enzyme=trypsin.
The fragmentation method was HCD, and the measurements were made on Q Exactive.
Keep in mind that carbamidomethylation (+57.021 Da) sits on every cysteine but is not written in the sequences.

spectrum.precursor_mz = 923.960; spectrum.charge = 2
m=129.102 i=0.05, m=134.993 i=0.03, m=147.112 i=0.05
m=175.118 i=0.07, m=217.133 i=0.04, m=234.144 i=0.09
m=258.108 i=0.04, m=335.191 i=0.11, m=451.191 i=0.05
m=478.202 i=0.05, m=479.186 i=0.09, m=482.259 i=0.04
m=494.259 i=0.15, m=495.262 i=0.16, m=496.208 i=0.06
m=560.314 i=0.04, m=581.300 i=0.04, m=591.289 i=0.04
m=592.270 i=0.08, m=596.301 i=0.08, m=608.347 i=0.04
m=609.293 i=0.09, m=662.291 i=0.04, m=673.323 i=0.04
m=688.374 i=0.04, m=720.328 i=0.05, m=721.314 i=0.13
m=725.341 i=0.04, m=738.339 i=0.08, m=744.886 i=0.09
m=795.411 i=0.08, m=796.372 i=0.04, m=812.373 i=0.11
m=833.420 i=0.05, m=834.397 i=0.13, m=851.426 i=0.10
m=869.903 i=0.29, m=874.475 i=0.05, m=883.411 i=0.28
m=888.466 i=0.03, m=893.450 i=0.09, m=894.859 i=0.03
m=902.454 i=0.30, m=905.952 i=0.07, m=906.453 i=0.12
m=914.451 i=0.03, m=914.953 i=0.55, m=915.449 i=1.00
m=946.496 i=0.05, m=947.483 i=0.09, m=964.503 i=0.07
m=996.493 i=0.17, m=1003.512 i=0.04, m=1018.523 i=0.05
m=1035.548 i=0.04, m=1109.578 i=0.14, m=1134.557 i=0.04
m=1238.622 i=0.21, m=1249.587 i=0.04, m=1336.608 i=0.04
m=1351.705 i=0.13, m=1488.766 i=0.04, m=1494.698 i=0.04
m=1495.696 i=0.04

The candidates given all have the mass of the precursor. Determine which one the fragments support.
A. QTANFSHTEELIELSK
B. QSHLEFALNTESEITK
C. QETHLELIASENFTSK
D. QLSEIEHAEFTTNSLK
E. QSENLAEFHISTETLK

It is C, QETHLELIASENFTSK. Count of matched b and y ions: 2 for A, 1 for B, 22 for C, 1 for D and 1 for E.

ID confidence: 0.99
Marked peaks: 147.112 (y(1)); 234.144 (y(2)); 335.191 (y(3)); 482.259 (y(4)); 596.301 (y(5)); 725.341 (y(6)); 812.373 (y(7)); 883.411 (y(8)); 996.493 (y(9)); 1109.578 (y(10)); 1238.622 (y(11)); 1351.705 (y(12)); 1488.766 (y(13)); 744.886 (y(13)++); 795.411 (y(14)++); 258.108 (b(2)); 496.208 (b(4)); 609.293 (b(5)); 738.339 (b(6)); 851.426 (b(7)); 964.503 (b(8)); 1035.548 (b(9)); 129.102 (y(1)-H2O); 478.202 (b(4)-H2O); 479.186 (b(4)-NH3); 591.289 (b(5)-H2O); 592.270 (b(5)-NH3); 720.328 (b(6)-H2O); 721.314 (b(6)-NH3); 833.420 (b(7)-H2O); 834.397 (b(7)-NH3); 946.496 (b(8)-H2O); 947.483 (b(8)-NH3); 1018.523 (b(9)-NH3); 1495.696 (b(13)-NH3); 581.300 (a(5)); 914.953 (precursor-H2O++); 915.449 (precursor-NH3++)